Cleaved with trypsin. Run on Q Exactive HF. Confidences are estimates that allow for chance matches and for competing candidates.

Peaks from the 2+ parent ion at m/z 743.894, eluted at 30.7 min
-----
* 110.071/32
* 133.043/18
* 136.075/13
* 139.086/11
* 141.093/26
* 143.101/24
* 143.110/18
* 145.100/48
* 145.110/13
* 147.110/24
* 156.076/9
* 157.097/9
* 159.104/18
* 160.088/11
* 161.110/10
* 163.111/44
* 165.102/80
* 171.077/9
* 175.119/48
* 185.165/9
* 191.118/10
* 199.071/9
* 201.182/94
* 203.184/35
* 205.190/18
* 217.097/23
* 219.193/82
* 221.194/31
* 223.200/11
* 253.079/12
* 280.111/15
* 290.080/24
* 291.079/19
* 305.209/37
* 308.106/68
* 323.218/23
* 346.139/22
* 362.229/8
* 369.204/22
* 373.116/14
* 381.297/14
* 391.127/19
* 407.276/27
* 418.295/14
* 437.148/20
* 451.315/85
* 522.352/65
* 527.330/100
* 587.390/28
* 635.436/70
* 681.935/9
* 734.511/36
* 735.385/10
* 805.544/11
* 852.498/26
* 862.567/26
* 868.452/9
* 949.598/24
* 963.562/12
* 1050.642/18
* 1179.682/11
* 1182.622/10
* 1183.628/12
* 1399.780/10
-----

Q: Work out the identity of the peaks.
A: 451.315 (y1), 635.436 (y3), 308.106 (b2), 522.352 (y2), 734.511 (y4), 862.567 (y6), 949.598 (y7), 437.148 (b3), 391.127 (internal C(+57.02)ET), 1050.642 (y8), 133.043 (imm C(cam)), 280.111 (a2), 373.116 (internal C(+57.02)ET-H2O), 1179.682 (y9), 805.544 (y5), 735.385 (precursor-NH3^2)

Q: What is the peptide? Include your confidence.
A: FC(+57.02)ETSGAVLAK(+304.21)
Estimated confidence: 99%

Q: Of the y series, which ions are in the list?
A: y1, y2, y3, y4, y5, y6, y7, y8 and y9.

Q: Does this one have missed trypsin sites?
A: Missed cleavages: none.

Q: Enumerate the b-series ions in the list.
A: b2 and b3.

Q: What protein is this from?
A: C-type lectin 4 (CTL4, A0A0E3M3P5), residues 47 to 57 (other genes whose proteins hold it: 1).